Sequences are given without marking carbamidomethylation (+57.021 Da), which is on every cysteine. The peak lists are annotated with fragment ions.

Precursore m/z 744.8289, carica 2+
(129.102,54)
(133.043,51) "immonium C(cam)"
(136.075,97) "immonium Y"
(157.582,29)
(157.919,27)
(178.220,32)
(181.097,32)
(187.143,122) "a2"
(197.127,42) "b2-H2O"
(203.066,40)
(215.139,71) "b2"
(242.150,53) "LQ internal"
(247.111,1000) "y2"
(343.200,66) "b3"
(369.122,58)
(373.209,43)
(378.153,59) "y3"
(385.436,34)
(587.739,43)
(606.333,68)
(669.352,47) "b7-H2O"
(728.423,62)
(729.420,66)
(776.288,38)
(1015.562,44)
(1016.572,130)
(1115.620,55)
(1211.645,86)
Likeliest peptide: TLQLSGSTYCMPM
Estimated confidence: 70%
Observed mass: 1487.643 Da

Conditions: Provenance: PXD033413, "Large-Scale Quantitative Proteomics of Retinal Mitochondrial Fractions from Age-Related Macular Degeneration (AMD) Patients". Sampled organism(s): Homo sapiens. Conditions of this sample: material: retinal pigment epithelium, organelle-enriched fraction; clinical group: early AMD (Minnesota Grading System stage 2). Peptides were generated by digestion with trypsin. Mass spectrometer: Orbitrap Fusion Lumos.